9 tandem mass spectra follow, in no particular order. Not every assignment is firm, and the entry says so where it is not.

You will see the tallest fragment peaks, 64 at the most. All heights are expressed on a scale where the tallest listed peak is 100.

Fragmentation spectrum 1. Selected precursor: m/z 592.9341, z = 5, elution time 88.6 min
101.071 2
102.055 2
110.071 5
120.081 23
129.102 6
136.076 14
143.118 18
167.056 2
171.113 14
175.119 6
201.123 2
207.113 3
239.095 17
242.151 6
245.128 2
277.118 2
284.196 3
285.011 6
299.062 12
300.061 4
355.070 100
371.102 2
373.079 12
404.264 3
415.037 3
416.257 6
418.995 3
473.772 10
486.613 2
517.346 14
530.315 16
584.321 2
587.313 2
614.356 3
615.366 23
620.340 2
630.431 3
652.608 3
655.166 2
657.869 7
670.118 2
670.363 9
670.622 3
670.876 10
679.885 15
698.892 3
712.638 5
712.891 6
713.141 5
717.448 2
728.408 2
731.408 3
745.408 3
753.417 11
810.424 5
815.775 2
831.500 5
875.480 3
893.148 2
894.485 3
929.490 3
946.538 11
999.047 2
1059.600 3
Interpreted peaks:
175.119,y1
404.264,y3
517.346,y4
630.431,y5
717.448,y6
831.500,y7
416.257,y7^2
946.538,y8
473.772,y8^2
1059.600,y9
530.315,y9^2
615.366,y11^2
679.885,y12^2
753.417,y13^2
875.480,y15^2
893.148,y23^3
171.113,b2
284.196,b3
728.408,b13^2
929.490,y8-17
670.876,y12-18^2
999.047,b18-18^2
143.118,a2
201.123,internal SI
242.151,internal GIA
245.128,internal PF
277.118,internal FE
102.055,E immonium
110.071,H immonium
120.081,F immonium
136.076,Y immonium
Proposed peptide: LGIAYAIHKPFPFFEGLLDNSIITKR
Match confidence: 99%
PTMs: none
Source protein: Sp110 nuclear body protein (SP110, Q9HB58)

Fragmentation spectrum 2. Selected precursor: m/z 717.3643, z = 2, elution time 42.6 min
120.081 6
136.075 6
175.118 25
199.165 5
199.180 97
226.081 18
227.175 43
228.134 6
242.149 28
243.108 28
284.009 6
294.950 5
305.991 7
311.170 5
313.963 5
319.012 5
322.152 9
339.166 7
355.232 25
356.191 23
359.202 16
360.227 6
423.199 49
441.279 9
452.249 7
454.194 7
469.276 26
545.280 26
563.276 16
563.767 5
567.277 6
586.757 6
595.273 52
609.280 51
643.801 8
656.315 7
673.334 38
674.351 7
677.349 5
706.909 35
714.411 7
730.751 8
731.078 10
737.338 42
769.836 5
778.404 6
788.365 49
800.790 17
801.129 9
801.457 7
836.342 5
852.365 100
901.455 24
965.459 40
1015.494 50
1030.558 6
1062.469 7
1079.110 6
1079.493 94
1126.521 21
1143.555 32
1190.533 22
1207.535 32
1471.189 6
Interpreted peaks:
175.118,y1
322.152,y2
423.199,y3
609.280,y4
737.338,y5
852.365,y6
965.459,y7
1079.493,y8
1207.535,y9
227.175,b2
355.232,b3
469.276,b4
359.202,y3-64
545.280,y4-64
788.365,y6-64
901.455,y7-64
1015.494,y8-64
1062.469,y8-17
1143.555,y9-64
1190.533,y9-17
595.273,y9-18^2
452.249,b4-17
199.180,a2
441.279,a4
228.134,internal NL
242.149,internal LQ
243.108,internal QN
356.191,internal LQN
Proposed peptide: ILQNLDQWTM[Oxidation]R
Match confidence: 99%
PTMs: oxidation on M10
Source protein: Mediator of RNA polymerase II transcription subunit 12 (MED12, Q93074)

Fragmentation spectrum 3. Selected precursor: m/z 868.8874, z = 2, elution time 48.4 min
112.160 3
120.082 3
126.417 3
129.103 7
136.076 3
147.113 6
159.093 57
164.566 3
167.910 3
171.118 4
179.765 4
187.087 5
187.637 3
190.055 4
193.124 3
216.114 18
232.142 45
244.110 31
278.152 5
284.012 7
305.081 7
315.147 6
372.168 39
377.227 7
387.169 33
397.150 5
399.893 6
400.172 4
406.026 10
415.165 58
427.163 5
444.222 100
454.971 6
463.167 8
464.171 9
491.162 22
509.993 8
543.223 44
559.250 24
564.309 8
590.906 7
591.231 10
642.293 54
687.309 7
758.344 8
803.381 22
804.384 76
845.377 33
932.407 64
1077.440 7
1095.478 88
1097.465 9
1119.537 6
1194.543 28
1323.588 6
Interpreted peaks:
232.142,y2
444.222,y4
559.250,y5
687.309,y6
758.344,y7
845.377,y8
932.407,y9
1095.478,y10
1194.543,y11
415.165,b3
543.223,b4
642.293,b5
397.150,b3-18
387.169,a3
216.114,internal GW-28
244.110,internal GW
315.147,internal WQ
372.168,internal GWQ
136.076,Y immonium
159.093,W immonium
Proposed peptide: [Acetyl]-EGWQVYSSAQDPDGR
Match confidence: 99%
PTMs: acetylation on the N-terminus
Source protein: Noelin-3 (OLFM3, Q96PB7)

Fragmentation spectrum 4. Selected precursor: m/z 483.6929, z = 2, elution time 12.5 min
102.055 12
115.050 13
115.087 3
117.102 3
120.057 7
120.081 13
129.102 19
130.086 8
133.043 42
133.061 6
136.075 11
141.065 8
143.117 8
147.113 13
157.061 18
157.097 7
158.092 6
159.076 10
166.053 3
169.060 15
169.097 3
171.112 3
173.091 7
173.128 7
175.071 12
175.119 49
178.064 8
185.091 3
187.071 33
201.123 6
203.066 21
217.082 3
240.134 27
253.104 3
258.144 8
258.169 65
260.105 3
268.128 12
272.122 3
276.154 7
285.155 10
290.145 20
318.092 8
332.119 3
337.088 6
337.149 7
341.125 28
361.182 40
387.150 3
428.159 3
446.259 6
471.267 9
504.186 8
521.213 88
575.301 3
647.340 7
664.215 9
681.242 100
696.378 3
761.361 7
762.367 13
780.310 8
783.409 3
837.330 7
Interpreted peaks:
175.119,y1
290.145,y2
361.182,y3
521.213,y4
681.242,y5
341.125,y5^2
780.310,y6
837.330,y7
187.071,b2
158.092,y1-17
504.186,y4-17
664.215,y5-17
332.119,y5-18^2
169.060,b2-18
268.128,b3-18
428.159,b4-18
102.055,a1
159.076,a2
258.144,a3
129.102,internal GV-28
157.097,internal GV
260.105,internal VC[Carbamidomethyl]
133.043,C(cam) immonium
Proposed peptide: Q[Deamidated]GVC[Carbamidomethyl]C[Carbamidomethyl]ADR
Match confidence: 99%
PTMs: deamidation on Q1, carbamidomethylation on C4 and carbamidomethylation on C5
Source protein: Progranulin (GRN, P28799)

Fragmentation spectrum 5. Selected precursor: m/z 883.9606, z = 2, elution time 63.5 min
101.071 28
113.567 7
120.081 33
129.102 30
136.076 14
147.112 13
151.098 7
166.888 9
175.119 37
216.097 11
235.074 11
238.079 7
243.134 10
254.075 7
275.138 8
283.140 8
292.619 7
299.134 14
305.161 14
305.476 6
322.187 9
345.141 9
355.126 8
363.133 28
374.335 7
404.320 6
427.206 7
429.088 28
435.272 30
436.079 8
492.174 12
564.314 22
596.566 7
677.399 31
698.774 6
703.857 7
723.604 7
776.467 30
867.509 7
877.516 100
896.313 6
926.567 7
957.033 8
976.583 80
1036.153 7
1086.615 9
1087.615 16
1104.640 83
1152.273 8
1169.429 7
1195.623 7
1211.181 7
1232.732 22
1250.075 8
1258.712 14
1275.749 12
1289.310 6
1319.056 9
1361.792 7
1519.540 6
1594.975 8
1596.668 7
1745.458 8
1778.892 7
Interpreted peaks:
175.119,y1
322.187,y2
435.272,y3
564.314,y4
677.399,y5
776.467,y6
877.516,y7
976.583,y8
1104.640,y9
1275.749,y10
235.074,b2
363.133,b3
492.174,b4
305.161,y2-17
1087.615,y9-17
1258.712,y10-17
299.134,b3-64
216.097,internal SQ
243.134,internal LE
345.141,internal SQE
101.071,Q immonium
120.081,F immonium
Proposed peptide: M[Oxidation]SQEK[Carbamyl]QVTVLELFR
Match confidence: 65%
Also possible: [Carbamyl]-M[Oxidation]SQEKQVTVLELFR (prob. 35%)
The site of the modification is ambiguous.

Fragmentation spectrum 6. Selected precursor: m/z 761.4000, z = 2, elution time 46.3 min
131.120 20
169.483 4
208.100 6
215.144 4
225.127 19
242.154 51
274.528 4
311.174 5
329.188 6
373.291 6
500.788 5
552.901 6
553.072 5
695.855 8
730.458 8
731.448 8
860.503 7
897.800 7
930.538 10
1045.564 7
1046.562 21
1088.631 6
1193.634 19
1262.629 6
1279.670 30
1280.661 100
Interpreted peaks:
373.291,y3
730.458,y6
930.538,y8
1045.564,y9
1279.670,y11
242.154,b2
329.188,b3
1262.629,y11-17
695.855,y12-17^2
225.127,b2-17
311.174,b3-18
1046.562,y9+i
Proposed peptide: IQSFDAETQQLLK at M+1
Match confidence: 85%
PTMs: none
Source protein: MIF4G domain-containing protein (MIF4GD, A9UHW6)

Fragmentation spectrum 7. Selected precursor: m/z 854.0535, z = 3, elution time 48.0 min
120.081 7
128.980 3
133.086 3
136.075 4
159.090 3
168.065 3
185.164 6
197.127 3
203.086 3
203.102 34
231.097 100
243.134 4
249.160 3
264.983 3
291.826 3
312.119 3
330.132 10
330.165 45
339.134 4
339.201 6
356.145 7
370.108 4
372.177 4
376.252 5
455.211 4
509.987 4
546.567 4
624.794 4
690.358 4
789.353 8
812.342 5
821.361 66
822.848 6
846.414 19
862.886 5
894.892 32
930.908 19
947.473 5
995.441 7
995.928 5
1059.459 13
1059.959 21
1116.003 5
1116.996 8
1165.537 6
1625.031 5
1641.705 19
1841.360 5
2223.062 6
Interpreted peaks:
376.252,y3
846.414,y7
947.473,y8
1641.705,y14
821.361,y14^2
894.892,y15^2
1059.459,y18^2
1116.003,y19^2
1165.537,y20^2
231.097,b2
330.165,b3
812.342,y14-18^2
203.102,a2
243.134,internal IE
312.119,internal EEA-18
330.132,internal EEA
372.177,internal IEE
120.081,F immonium
1059.959,y18^2+i
Proposed peptide: TEVIEEAFPGMFM[Oxidation]DTPEDEKTK
Match confidence: 60%
Also possible: TEVIEEAFPGM[Oxidation]FMDTPEDEKTK (prob. 30%)
The site of the modification is ambiguous.
Source protein: Mediator of RNA polymerase II transcription subunit 23 (MED23, Q9ULK4)

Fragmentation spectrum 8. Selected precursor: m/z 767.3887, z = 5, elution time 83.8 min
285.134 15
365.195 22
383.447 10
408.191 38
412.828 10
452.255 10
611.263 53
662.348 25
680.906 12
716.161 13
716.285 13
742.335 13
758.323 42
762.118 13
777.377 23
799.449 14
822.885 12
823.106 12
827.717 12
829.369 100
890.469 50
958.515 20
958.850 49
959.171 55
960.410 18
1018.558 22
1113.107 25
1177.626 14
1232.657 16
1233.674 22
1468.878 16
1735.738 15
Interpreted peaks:
662.348,y6
777.377,y7
890.469,y8
1018.558,y9
1232.657,y11
1113.107,y19^2
1233.674,y21^2
958.515,y24^3
365.195,b3
611.263,b5
829.369,b7
960.410,b8
408.191,internal PYF
958.850,y24^3+i
Proposed peptide: HNIMDFAMPYFIQVMKEYLTKVDKLDASESLR
Match confidence: 90%
PTMs: none
Source protein: Clathrin heavy chain 1 (CLTC, Q00610)

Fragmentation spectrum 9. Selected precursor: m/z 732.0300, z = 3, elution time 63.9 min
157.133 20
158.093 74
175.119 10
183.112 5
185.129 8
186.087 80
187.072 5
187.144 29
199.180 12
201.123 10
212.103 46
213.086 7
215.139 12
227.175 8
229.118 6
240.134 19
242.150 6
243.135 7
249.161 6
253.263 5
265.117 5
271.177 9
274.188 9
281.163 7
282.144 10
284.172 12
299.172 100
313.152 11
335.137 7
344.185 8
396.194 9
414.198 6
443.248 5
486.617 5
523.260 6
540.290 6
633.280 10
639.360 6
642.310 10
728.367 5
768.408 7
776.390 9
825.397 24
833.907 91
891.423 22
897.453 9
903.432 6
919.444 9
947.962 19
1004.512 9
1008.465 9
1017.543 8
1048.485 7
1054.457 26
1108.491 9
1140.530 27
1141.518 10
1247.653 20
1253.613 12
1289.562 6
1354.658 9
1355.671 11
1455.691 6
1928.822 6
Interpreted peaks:
284.172,y2
540.290,y4
639.360,y5
768.408,y6
897.453,y7
1140.530,y9
1253.613,y10
1354.658,y11
728.367,y12^2
833.907,y14^2
891.423,y15^2
947.962,y16^2
1004.512,y17^2
186.087,b2
299.172,b3
523.260,y4-17
1008.465,y8-17
825.397,y14-17^2
281.163,b3-18
282.144,b3-17
158.093,a2
271.177,a3
157.133,internal AL-28
185.129,internal AL
187.144,internal TL-28
199.180,internal LL-28
201.123,internal LD-28
212.103,internal PN
213.086,internal DP
215.139,internal TL
227.175,internal LL
229.118,internal LD
313.152,internal PNT
414.198,internal PNTT
642.310,internal PNTTLD
1355.671,y11+i
Proposed peptide: NALLDPNTTLDQEEVQQHK at M+1
Match confidence: 90%
PTMs: none
Source protein: Forkhead box protein J3 (FOXJ3, Q9UPW0)

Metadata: Material from Homo sapiens was analysed. Cleaved with trypsin. Spectra were acquired by HCD fragmentation.